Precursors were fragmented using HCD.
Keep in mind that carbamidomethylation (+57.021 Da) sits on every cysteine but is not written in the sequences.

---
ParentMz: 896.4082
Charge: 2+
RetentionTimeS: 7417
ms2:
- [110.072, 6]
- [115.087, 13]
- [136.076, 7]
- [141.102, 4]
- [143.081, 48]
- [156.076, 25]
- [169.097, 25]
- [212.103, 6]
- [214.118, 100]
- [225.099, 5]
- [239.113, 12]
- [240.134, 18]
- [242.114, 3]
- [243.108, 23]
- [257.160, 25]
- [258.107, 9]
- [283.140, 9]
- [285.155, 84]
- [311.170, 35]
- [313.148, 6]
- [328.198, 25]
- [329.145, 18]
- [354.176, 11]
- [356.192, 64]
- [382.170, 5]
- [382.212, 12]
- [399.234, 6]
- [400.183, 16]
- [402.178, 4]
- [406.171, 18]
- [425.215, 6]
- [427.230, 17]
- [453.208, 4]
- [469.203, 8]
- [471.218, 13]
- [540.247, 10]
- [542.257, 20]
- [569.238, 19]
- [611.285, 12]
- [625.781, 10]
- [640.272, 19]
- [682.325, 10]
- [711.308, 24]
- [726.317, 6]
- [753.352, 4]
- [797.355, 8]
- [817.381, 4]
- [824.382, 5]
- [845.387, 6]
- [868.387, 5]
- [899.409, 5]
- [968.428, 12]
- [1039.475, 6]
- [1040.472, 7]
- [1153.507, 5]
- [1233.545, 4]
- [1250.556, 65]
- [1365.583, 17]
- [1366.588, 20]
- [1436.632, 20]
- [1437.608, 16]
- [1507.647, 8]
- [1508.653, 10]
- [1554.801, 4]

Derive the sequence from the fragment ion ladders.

With m/z 896.4082 and charge 2+, the precursor has a neutral mass of 1790.802 Da.

Reading the y ions from the C-terminus, with water plus a proton (19.018) as the start:
y1 156.076: +137.058 = H
y2 243.108: +87.032 = S
y3 406.171: +163.063 = Y
y4 569.238: +163.067 = Y
y5 640.272: +71.034 = A
y6 711.308: +71.036 = A
y8 968.428: +257.120 = possibly A + W, or E + K, or E + Q
y10 1153.507: +185.079 = possibly A + N, or G + Q
y11 1250.556: +97.049 = P
y12 1365.583: +115.027 = D
y13 1436.632: +71.049 = A
Last y -> MH+ (whole peptide): 355.18 = an unresolved gap

Take a proton (1.007) as the start and read the b series from the N-terminus:
b2 143.081: +142.074 = tentatively A + A
b3 214.118: +71.037 = A
b4 285.155: +71.037 = A
b5 356.192: +71.037 = A
b6 427.230: +71.038 = A
b7 542.257: +115.027 = D
b9 753.352: +211.095 = possibly N + P
b10 824.382: +71.030 = A

Joining the ladders at b 753.352 and y 1153.507: 114.04 = N

What the steps support is <142.074>AAAADPNA<257.120>AAYYSH; they leave the rest open.

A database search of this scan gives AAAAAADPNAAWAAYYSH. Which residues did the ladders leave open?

AA accounts for the 142.074 gap (calc. 142.074).
AW accounts for the 257.120 gap (calc. 257.116).
The whole peptide comes to 1790.801 Da, against 1790.802 measured.

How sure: firm
What each peak is: 110.072 imm(H) | 115.087 a2 | 136.076 imm(Y) | 143.081 b2 | 156.076 y1 | 212.103 internal-PN | 214.118 b3 | 225.099 y2-H2O | 243.108 y2 | 257.160 a4 | 258.107 internal-AAD | 283.140 internal-PNA | 285.155 b4 | 328.198 a5 | 329.145 internal-AAAD | 354.176 internal-PNAA | 356.192 b5 | 399.234 a6 | 406.171 y3 | 427.230 b6 | 542.257 b7 | 569.238 y4 | 625.781 y11²⁺ | 640.272 y5 | 711.308 y6 | 753.352 b9 | 824.382 b10 | 968.428 y8 | 1153.507 y10 | 1250.556 y11 | 1365.583 y12 | 1366.588 y12 isotope | 1436.632 y13 | 1507.647 y14 | 1508.653 y14 isotope